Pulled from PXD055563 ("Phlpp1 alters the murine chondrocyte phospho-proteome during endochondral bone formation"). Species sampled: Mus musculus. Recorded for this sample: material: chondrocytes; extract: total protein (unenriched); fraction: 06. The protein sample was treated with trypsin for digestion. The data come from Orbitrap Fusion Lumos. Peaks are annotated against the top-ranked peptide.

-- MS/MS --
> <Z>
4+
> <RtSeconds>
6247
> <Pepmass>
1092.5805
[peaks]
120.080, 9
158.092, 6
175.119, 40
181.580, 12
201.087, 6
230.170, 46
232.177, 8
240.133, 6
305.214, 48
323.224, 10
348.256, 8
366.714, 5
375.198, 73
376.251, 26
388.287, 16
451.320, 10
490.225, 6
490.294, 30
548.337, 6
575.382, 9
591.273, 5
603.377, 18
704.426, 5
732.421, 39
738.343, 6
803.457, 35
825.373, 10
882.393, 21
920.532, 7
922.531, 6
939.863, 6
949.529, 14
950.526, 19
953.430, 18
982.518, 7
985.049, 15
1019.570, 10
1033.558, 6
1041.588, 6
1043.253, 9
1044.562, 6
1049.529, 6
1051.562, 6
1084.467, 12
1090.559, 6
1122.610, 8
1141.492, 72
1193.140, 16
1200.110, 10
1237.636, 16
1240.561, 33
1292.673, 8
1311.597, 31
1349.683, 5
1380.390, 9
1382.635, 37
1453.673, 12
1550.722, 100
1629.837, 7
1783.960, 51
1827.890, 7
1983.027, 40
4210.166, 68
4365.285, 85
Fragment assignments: 120.080 is immonium F | 158.092 is y1-NH3 | 175.119 is y1 | 201.087 is EA internal | 240.133 is PAA internal | 305.214 is cleaved tag | 348.256 is a1 | 375.198 is y3 | 376.251 is b1 | 490.225 is y4 | 490.294 is b2 | 548.337 is DK[+304.2071] internal | 575.382 is a3 | 591.273 is y5 | 603.377 is b3 | 704.426 is a4 | 732.421 is b4 | 738.343 is y6 | 803.457 is b5 | 825.373 is y7 | 882.393 is y8 | 922.531 is a6 | 939.863 is b18+++ | 949.529 is b12++ | 950.526 is b6 | 953.430 is y9 | 985.049 is b13++ | 1019.570 is b21+++ | 1033.558 is b7-H2O | 1041.588 is b14++ | 1043.253 is b22+++ | 1049.529 is y18++ | 1084.467 is y10 | 1122.610 is b8 | 1141.492 is y11 | 1193.140 is b17++ | 1200.110 is y21++ | 1237.636 is b9 | 1240.561 is y12 | 1311.597 is y13 | 1349.683 is y24++ | 1382.635 is y14 | 1453.673 is y15 | 1550.722 is y16 | 1983.027 is y17
Peptide matches:
* [+304.2071]-ANLEAFTADK[+304.2071]DIAITSDK[+304.2071]PAAAVGMAGSFTDAER: 99%
Mods: a TMTpro tag on the N-terminus, a TMTpro tag on K10 and a TMTpro tag on K18
Chemical formula: C172[13C]21H311N43[15N]6O62S
Calculated mass: 4366.2937 Da
Mass error: -0.2 ppm
Bonds covered: 29 of 33
Organism: Mus musculus
Order not fixed by the main ion series: T7-A8, D11-I12, T15-S16, A32-E33